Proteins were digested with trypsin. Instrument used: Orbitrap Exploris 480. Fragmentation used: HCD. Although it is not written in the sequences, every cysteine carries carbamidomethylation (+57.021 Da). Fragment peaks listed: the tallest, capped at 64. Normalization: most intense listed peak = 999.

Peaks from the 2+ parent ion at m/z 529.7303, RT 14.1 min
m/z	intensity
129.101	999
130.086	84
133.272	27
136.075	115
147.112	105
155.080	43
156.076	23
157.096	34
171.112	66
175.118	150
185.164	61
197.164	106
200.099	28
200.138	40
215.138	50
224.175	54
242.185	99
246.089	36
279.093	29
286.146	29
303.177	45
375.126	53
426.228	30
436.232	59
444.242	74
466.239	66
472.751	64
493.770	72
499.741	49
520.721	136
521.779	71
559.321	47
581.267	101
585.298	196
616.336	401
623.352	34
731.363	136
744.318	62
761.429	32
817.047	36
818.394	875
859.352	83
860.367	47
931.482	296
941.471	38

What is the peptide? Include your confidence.
QADYDYQR, 0.99

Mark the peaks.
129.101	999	n/a
130.086	84	n/a
133.272	27	n/a
136.075	115	immonium Y
147.112	105	n/a
155.080	43	n/a
156.076	23	n/a
157.096	34	n/a
171.112	66	n/a
175.118	150	y1
185.164	61	n/a
197.164	106	n/a
200.099	28	b2
200.138	40	n/a
215.138	50	n/a
224.175	54	n/a
242.185	99	n/a
246.089	36	n/a
279.093	29	n/a
286.146	29	y2-NH3
303.177	45	y2
375.126	53	n/a
426.228	30	n/a
436.232	59	n/a
444.242	74	n/a
466.239	66	y3
472.751	64	n/a
493.770	72	n/a
499.741	49	n/a
520.721	136	precursor-H2O++
521.779	71	n/a
559.321	47	n/a
581.267	101	y4
585.298	196	n/a
616.336	401	n/a
623.352	34	n/a
731.363	136	n/a
744.318	62	y5
761.429	32	n/a
817.047	36	n/a
818.394	875	n/a
859.352	83	y6
860.367	47	n/a
931.482	296	n/a
941.471	38	n/a

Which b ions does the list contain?
b2.

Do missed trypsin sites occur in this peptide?
Zero.